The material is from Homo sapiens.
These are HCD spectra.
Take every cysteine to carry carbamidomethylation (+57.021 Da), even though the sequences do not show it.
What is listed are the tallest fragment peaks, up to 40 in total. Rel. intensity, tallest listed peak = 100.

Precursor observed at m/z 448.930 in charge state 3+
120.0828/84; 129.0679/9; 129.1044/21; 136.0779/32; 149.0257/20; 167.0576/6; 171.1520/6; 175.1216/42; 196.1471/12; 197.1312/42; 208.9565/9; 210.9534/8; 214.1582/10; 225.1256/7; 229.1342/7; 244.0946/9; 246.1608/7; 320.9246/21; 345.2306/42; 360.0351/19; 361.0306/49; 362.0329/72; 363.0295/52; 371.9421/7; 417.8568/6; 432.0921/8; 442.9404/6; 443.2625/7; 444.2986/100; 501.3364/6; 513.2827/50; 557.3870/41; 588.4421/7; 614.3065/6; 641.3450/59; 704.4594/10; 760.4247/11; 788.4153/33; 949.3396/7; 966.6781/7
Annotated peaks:
y1	175.1216
y2	246.1608
y3	345.2306
y4	444.2986
y5	557.3870
y6	704.4594
b4	513.2827
b5	641.3450
b6	788.4153
y2-NH3	229.1342
a6	760.4247
p-H2O^3	442.9404
p-NH3^3	443.2625
internal DQ	244.0946
immonium F	120.0828
Putative peptide: RQIDQFLVVAR
Confidence in the match: 90%
Elemental formula: C60H101N19O16 | Bond coverage: 7 of 10 | Observed mass: 1343.768 Da | Residues the ladder does not order: R1-D4